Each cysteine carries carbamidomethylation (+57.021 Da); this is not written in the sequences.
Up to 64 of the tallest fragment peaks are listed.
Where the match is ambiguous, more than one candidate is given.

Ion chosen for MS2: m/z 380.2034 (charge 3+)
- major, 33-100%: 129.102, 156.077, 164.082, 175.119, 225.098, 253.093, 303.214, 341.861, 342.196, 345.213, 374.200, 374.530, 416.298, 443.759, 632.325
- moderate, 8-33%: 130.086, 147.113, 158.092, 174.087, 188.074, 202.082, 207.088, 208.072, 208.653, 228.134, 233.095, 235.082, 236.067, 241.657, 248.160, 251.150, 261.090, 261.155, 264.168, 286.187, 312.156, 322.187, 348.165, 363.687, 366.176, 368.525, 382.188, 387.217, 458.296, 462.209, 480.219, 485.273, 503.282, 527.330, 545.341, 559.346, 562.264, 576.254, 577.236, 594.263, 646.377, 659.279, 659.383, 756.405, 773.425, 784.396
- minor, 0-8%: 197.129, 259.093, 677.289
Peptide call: N[Deamidated]HINNELKR
Certainty: confident, 99%
Chemical formula: C47H79N17O16
Calculated monoisotopic mass: 1137.5891 Da
Mass error: -0.6 ppm
Explained intensity: 62%
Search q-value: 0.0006
Protein match: DNA repair protein RAD50 (RAD50, Q92878)
Measured neutral mass: 1137.588 Da
Fragment ions:
ion	m/z
y1	175.12
y2	303.21
y3	416.30
y3 2+	208.65
y4	545.34
y5	659.38
y6	773.43
y6 2+	387.22
y7 2+	443.76
y8 3+	341.86
b2	253.09
b3	366.18
b4	480.22
b5	594.26
y1-NH3	158.09
y2-NH3	286.19
y4-H2O	527.33
y4-H2O 2+	264.17
y6-NH3	756.41
y8-H2O 2+	503.28
b2-H2O	235.08
b2-NH3	236.07
b3-H2O	348.17
b4-H2O	462.21
b5-H2O	576.25
b5-NH3	577.24
a2	225.10
parent-H2O 3+	374.20
parent-NH3 3+	374.53
IN internal	228.13
HI internal	251.15
NELK internal	485.27
y8 3+ isotope	342.20

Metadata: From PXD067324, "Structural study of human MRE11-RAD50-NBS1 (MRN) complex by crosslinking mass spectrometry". Organism(s): Homo sapiens. Conditions of this sample: material: purified recombinant MRN complex with ATM and DNA; strain: Expi293F (expression host); treatment: BS3 crosslinking with 80 bp dsDNA, ATP and ATM; extract: in-gel trypsin digest. Proteins were digested with trypsin. Acquisition was done on Orbitrap Exploris 480. These are deconvoluted peaks, so an ion of higher charge, the precursor included, can appear at its 1+ m/z.